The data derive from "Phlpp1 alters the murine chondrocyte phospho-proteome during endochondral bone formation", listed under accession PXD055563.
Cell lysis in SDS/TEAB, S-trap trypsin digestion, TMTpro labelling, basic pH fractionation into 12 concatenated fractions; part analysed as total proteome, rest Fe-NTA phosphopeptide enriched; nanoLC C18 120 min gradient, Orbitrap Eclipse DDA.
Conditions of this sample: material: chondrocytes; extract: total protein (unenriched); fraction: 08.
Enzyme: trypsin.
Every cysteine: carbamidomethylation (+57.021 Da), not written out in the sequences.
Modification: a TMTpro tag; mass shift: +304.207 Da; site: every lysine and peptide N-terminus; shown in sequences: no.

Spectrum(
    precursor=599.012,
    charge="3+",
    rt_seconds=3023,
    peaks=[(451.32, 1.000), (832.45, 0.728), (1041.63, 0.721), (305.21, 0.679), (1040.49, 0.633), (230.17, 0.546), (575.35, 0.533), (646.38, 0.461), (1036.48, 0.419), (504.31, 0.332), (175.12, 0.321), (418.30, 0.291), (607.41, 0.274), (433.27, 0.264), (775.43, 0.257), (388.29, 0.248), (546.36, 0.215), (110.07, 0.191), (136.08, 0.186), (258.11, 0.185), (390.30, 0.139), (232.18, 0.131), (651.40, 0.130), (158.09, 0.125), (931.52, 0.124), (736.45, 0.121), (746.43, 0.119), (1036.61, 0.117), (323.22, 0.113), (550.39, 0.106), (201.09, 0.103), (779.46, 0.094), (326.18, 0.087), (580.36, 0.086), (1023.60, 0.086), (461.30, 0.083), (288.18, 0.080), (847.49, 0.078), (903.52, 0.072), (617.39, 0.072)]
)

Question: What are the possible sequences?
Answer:
* QAAAEGVQEGVK (0.99)

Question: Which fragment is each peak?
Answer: 201.09 = internal AE | 258.11 = internal QE | 305.21 = intact tag | 433.27 = b1+ | 451.32 = y1+ | 504.31 = b2+ | 550.39 = y2+ | 575.35 = b3+ | 607.41 = y3+ | 646.38 = b4+ | 736.45 = y4+ | 775.43 = b5+ | 832.45 = b6+ | 847.49 = y5-NH3+ | 903.52 = a7+ | 931.52 = b7+

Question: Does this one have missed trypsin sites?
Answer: Zero missed sites.